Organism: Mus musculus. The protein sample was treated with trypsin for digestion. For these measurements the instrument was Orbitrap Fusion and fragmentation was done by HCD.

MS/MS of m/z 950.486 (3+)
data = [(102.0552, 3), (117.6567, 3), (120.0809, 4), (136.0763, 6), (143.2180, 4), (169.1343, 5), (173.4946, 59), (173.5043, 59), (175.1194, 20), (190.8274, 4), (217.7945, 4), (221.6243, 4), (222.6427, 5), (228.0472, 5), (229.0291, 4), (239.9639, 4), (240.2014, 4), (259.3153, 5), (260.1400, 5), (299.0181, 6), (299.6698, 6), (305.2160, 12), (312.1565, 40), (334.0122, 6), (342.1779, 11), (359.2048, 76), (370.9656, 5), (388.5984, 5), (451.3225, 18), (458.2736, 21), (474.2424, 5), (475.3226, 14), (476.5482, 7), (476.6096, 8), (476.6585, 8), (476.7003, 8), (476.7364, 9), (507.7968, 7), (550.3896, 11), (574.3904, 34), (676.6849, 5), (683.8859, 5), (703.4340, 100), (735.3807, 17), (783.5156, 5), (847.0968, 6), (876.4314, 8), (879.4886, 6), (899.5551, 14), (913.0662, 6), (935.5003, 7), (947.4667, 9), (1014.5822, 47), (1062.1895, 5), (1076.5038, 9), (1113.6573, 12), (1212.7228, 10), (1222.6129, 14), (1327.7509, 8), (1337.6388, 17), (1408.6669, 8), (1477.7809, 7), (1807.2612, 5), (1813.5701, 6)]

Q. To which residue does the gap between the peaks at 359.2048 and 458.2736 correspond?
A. Observed difference: 99.0688. Matching residue: valine (V). Residue mass: 99.0684.

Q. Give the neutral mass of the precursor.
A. Subtract 1.00728 from the m/z and multiply the result by 3: 2848.436 Da.

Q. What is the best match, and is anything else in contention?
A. [+304.2071]-GLVEPVDVVDNADGTQ[+0.9840]TVNYVPSR (probable)

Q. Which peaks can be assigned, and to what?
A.
- 102.0552: imm(E)
- 136.0763: imm(Y)
- 175.1194: y1
- 305.2160: intact tag
- 312.1565: internal PVD
- 342.1779: y3-17
- 359.2048: y3
- 458.2736: y4
- 475.3226: b2
- 574.3904: b3
- 703.4340: b4
- 735.3807: y6
- 899.5551: b6
- 935.5003: y8
- 1014.5822: b7
- 1113.6573: b8
- 1212.7228: b9
- 1222.6129: y11
- 1327.7509: b10
- 1337.6388: y12
- 1408.6669: y13

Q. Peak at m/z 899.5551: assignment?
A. That peak, m/z 899.5551, is b6: the first 6 residues (GLVEPV), charge 1+.

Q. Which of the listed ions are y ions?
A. y1, y3, y4, y6, y8, y11, y12 and y13.

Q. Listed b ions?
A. b2, b3, b4, b6, b7, b8, b9 and b10.

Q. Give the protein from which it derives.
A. Filamin-A (Flna, Q8BTM8), residues 1492 to 1515.